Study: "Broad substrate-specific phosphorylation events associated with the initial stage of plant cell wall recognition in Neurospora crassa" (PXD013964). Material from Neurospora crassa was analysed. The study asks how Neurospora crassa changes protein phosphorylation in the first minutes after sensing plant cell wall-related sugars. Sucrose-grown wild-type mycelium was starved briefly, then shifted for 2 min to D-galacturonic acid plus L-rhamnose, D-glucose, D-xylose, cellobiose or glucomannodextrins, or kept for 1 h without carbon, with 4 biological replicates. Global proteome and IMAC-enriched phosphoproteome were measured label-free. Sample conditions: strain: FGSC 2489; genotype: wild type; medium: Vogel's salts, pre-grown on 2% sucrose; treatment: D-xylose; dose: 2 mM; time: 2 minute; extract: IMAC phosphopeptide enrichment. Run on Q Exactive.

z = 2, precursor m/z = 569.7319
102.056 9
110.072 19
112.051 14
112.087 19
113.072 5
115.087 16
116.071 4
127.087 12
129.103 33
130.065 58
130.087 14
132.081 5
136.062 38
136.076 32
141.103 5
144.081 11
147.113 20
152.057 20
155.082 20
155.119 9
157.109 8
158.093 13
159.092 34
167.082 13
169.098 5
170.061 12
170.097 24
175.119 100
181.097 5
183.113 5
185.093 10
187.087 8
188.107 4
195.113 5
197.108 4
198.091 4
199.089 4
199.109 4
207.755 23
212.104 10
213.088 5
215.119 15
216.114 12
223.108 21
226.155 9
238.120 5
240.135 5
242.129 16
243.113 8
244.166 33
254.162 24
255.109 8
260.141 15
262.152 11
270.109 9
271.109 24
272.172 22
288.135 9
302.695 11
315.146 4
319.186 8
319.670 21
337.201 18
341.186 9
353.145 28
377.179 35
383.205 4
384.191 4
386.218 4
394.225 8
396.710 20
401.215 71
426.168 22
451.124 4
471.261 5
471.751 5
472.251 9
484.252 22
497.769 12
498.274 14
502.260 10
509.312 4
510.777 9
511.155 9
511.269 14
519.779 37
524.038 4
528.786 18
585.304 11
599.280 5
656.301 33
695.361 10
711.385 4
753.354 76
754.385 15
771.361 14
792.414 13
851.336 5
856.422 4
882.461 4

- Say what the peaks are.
  y1 (175.119), y7-H3PO4 (753.354), y3 (401.215), y7-H3PO4^2 (377.179), W immonium (159.092), y6-H3PO4 (656.301), y7^2 (426.168), y4-H3PO4 (484.252), R-NH3 immonium (112.087), a2 (260.141), y1-NH3 (158.093), b2 (288.135), PGD internal (270.109), E immonium (102.056), y1-H2O (157.109), y7 (851.336), y5-H3PO4 (599.280), PGDT(ph) internal (451.124), y3-H2O (383.205), y3-NH3 (384.191)

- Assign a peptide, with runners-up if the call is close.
  1. WTPGDT(ph)PER - secure

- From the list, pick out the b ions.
  b2.

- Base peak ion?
  The ion y1 gives the peak at m/z 175.119; it corresponds to the last residue (R), charge 1+.